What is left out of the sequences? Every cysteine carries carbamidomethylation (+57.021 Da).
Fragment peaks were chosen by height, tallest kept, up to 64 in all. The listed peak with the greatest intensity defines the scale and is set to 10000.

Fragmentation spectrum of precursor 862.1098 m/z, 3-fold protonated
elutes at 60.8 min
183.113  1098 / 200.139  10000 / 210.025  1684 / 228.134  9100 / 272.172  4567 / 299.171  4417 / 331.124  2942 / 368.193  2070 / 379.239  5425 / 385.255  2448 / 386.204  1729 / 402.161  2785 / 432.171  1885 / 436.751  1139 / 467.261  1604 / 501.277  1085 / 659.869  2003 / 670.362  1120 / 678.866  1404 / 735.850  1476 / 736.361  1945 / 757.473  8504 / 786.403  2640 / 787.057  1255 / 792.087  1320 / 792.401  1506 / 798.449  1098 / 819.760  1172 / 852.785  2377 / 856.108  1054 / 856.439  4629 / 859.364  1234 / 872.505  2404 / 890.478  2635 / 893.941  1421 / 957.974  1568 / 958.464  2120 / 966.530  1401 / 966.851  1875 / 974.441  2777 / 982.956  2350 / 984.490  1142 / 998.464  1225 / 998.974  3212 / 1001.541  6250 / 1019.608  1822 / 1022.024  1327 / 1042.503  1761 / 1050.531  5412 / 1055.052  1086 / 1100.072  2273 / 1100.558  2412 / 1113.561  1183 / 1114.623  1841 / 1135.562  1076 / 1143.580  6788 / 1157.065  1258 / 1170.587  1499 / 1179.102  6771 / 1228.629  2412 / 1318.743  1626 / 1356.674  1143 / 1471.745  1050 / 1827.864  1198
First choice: NLASVGKQWEDQNIEDPFKIPR (0.99)
Molecular formula: C115H178N32O36; Calculated mass: 2583.3082 Da; Protein: Zinc finger protein 627 (ZNF627, Q7L945); Residues: 39-60; Protein's organism: Homo sapiens; Order not fixed by the main ion series: N1-L2, W9-E10, P17-K19, P21-R22
Ion assignments: a2 at 200.14, b2 at 228.13, y2 at 272.17, b3 at 299.17, b4-18 at 368.19, y6^2+ at 379.24, y3 at 385.26, b4 at 386.20, y7^2+ at 436.75, b5-18 at 467.26, y8^2+ at 501.28, y11-17^2+ at 670.36, y11^2+ at 678.87, b13^2+ at 735.85, y6 at 757.47, y20^3+ at 786.40, b14^2+ at 792.40, b8 at 798.45, precursor-18^3+ at 856.11, precursor-17^3+ at 856.44, y7 at 872.51, y14^2+ at 893.94, y15^2+ at 957.97, b9-18 at 966.53, y8 at 1001.54, y16^2+ at 1022.02, y17^2+ at 1050.53, y18^2+ at 1100.07, b10 at 1113.56, y9 at 1114.62, y19^2+ at 1143.58, b20^2+ at 1157.07, y20-17^2+ at 1170.59, y20^2+ at 1179.10, b12 at 1356.67, y12 at 1471.75, b16 at 1827.86

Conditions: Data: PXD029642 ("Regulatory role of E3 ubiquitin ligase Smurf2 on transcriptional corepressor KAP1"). The sample was sourced from Homo sapiens. The study asks how the E3 ubiquitin ligase SMURF2 binds, ubiquitinates and regulates the transcriptional corepressor KAP1. FLAG-KAP1 was co-expressed in HEK293T cells with wild-type SMURF2, catalytically inactive SMURF2 (CG) or an empty MYC vector. FLAG-KAP1 complexes were immunoprecipitated and analysed by mass spectrometry to define the KAP1 interactome and its ubiquitination. Recorded for this sample: strain: HEK293T; material: cells; genotype: FLAG-KAP1 overexpression. Enzyme used for proteolysis: trypsin. Instrument: Q Exactive; fragmentation: HCD.